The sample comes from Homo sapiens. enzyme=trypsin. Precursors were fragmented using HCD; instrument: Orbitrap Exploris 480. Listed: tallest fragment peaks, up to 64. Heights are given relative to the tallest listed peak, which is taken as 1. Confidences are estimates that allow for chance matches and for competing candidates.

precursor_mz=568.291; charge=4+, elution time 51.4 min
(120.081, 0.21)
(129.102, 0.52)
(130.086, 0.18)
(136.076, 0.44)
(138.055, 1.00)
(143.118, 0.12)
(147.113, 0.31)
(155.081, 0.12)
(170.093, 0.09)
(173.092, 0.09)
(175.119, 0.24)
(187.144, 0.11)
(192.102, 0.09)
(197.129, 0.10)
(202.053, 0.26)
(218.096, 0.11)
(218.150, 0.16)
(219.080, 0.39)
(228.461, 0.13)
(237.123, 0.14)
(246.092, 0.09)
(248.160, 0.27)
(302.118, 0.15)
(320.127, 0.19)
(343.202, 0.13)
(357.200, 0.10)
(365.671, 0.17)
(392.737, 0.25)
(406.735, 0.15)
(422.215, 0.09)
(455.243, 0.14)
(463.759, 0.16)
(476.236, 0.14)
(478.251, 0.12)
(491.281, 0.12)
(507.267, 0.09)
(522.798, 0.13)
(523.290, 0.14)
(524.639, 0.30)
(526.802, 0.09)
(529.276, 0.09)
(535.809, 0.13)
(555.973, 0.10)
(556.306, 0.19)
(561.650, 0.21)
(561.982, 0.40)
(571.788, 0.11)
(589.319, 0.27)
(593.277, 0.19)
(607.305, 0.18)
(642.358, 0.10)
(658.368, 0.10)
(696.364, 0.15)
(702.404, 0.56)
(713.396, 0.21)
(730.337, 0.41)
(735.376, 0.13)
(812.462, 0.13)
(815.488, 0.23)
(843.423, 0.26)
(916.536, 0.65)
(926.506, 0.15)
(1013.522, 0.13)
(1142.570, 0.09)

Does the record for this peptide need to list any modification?
None.

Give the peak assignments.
{"y1 +K": 147.113, "y2 +T": 248.160, "y4 +TE": 478.251, "y5 +D": 593.277, "y6 +H": 730.337, "y6++": 365.671, "y7 +I": 843.423, "y7++": 422.215, "y9 +GI": 1013.522, "y9++": 507.267, "y10 +E": 1142.570, "y10++": 571.788, "y11++ +A": 607.305, "b5": 642.358, "b6 +A": 713.396, "b6++": 357.200, "b7 +V": 812.462, "b7++": 406.735, "b8 +N": 926.506, "b8++": 463.759, "b9++ +M": 529.276, "y1-H2O": 129.102, "y1-NH3": 130.086, "b6-NH3": 696.364, "b8-NH3++": 455.243}

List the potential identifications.
#1 KERVEAVNMAEGIIHDTETK, 0.99
Probably mixed in: AM[Oxidation]TILLEEAK, charge 2, m/z 567.81; its peaks: y2 218.150, b2 219.080, b3 320.127, y4 476.236, y5 589.319, y6 702.404, y7 815.488, y8 916.536